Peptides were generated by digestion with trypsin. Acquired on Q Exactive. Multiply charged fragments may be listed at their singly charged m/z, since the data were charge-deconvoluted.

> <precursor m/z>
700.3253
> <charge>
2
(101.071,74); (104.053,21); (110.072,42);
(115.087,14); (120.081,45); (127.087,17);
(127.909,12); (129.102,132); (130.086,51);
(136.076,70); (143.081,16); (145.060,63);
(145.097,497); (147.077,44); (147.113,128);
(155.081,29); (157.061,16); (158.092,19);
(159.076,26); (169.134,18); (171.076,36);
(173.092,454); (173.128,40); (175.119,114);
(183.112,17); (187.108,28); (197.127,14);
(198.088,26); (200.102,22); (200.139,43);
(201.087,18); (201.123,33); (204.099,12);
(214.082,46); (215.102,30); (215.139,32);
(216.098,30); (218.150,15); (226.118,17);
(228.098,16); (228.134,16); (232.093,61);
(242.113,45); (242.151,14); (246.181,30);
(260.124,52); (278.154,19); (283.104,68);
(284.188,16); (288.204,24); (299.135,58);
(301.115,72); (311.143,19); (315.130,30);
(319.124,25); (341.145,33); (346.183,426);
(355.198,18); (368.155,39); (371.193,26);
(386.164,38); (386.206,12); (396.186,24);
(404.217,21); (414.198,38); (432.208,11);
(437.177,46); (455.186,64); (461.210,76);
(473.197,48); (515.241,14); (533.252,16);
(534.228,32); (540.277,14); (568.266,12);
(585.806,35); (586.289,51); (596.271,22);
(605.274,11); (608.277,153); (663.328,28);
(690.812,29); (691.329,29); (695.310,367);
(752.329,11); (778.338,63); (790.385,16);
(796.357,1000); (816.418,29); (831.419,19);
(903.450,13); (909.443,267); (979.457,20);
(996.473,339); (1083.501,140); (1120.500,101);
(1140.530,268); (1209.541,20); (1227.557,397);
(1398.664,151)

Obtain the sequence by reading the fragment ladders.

The precursor sits at m/z 700.3253 with charge 2+, so the neutral mass is 1398.636 Da.

From a start of water plus a proton (19.018), the y ions read from the C-terminal end:
y1 175.119: +156.101 = R
y3 346.183: +171.064 = maybe G + N; order not shown
y4 461.210: +115.027 = D
y5 608.277: +147.067 = F
y6 695.310: +87.033 = S
y7 796.357: +101.047 = T
y8 909.443: +113.086 = L/I
y9 996.473: +87.030 = S
y10 1083.501: +87.028 = S
y11 1140.530: +57.029 = G
y12 1227.557: +87.027 = S
From the final y ion to the whole peptide (MH+): 172.09 = maybe A + T; order not shown

b series, reading in from the N-terminus, initial value a proton (1.007):
b2 173.092: +172.085 = maybe A + T; order not shown
b3 260.124: +87.032 = S

These steps get as far as <172.085>SGSSLTSFD<171.064>R, leaving the gaps open. Each L may be isoleucine.

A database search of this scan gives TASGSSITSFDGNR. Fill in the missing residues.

TA accounts for the 172.085 gap (calc. 172.085).
GN accounts for the 171.064 gap (calc. 171.064).
Whole peptide: calculated 1398.638 Da, measured 1398.636.

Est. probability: 99%
What each peak is:
| m/z | ion |
|---|---|
| 120.081 | Imm-F |
| 145.060 | internal-SG |
| 145.097 | a2+ |
| 155.081 | b2-H2O+ |
| 158.092 | y1-NH3+ |
| 159.076 | internal-AS |
| 173.092 | b2+ |
| 173.128 | internal-SI-CO |
| 175.119 | y1+ |
| 183.112 | internal-SI-H2O |
| 197.127 | internal-IT-H2O |
| 198.088 | internal-ASG-H2O |
| 201.123 | internal-SI |
| 214.082 | internal-SGS-H2O |
| 215.139 | internal-IT |
| 216.098 | internal-ASG |
| 232.093 | internal-SGS |
| 242.113 | b3-H2O+ |
| 260.124 | b3+ |
| 299.135 | b4-H2O+ |
| 319.124 | internal-SGSS |
| 346.183 | y3+ |
| 386.164 | b5-H2O+ |
| 461.210 | y4+ |
| 473.197 | b6-H2O+ |
| 533.252 | y10-H2O++ |
| 605.274 | y12-H2O++ |
| 608.277 | y5+ |
| 695.310 | y6+ |
| 796.357 | y7+ |
| 909.443 | y8+ |
| 996.473 | y9+ |
| 1083.501 | y10+ |
| 1140.530 | y11+ |
| 1209.541 | y12-H2O+ |
| 1227.557 | y12+ |